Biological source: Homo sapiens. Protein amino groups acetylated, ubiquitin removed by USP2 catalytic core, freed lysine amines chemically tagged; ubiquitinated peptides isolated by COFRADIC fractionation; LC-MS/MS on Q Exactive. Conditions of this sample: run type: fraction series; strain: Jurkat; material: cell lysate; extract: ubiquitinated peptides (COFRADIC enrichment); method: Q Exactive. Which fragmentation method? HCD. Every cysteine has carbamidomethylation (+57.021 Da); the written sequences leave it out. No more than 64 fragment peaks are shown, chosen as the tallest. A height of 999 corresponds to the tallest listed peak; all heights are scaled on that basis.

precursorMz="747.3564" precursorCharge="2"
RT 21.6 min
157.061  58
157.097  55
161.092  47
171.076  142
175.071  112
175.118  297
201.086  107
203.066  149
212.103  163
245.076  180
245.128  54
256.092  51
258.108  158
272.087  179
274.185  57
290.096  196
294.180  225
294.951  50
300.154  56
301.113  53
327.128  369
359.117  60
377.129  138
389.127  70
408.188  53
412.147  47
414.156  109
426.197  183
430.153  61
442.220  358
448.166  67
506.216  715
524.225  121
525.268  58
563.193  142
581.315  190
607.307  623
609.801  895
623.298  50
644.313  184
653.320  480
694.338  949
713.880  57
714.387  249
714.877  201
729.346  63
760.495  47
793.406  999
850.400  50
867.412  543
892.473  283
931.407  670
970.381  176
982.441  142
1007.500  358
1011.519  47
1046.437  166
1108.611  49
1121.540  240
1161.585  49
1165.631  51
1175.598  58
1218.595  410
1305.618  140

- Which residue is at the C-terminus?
  Lysine, symbol K.

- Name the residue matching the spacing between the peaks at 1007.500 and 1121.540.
  Gap: 114.040 | Match: asparagine (N) | Residue mass: 114.043

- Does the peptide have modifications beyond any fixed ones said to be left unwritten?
  No reportable modification.

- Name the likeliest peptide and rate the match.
  1. TSSPNDVVSPSEFK, 99%

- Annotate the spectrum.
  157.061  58 int. SS-H2O
157.097  55 unknown
161.092  47 a2
171.076  142 b2-H2O
175.071  112 int. SS
175.118  297 unknown
201.086  107 unknown
203.066  149 unknown
212.103  163 int. PN
245.076  180 unknown
245.128  54 unknown
256.092  51 unknown
258.108  158 b3-H2O
272.087  179 unknown
274.185  57 unknown
290.096  196 unknown
294.180  225 y2
294.951  50 unknown
300.154  56 unknown
301.113  53 unknown
327.128  369 int. PND
359.117  60 unknown
377.129  138 unknown
389.127  70 unknown
408.188  53 unknown
412.147  47 unknown
414.156  109 unknown
426.197  183 int. PNDV
430.153  61 unknown
442.220  358 unknown
448.166  67 unknown
506.216  715 unknown
524.225  121 unknown
525.268  58 int. PNDVV
563.193  142 unknown
581.315  190 unknown
607.307  623 y5
609.801  895 y11++
623.298  50 unknown
644.313  184 y12-H2O++
653.320  480 y12++
694.338  949 y6
713.880  57 unknown
714.387  249 unknown
714.877  201 unknown
729.346  63 unknown
760.495  47 unknown
793.406  999 y7
850.400  50 unknown
867.412  543 unknown
892.473  283 y8
931.407  670 unknown
970.381  176 unknown
982.441  142 unknown
1007.500  358 y9
1011.519  47 unknown
1046.437  166 unknown
1108.611  49 unknown
1121.540  240 y10
1161.585  49 unknown
1165.631  51 unknown
1175.598  58 unknown
1218.595  410 y11
1305.618  140 y12

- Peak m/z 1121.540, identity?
  At m/z 1121.540: y10, corresponding to the last 10 residues (NDVVSPSEFK), charge 1+.

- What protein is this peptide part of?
  Ubiquitin carboxyl-terminal hydrolase 2 (USP2, O75604), residues 327 to 340.

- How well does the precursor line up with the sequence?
  The theoretical value, m/z 747.3596, yields a relative error of -4.2 ppm.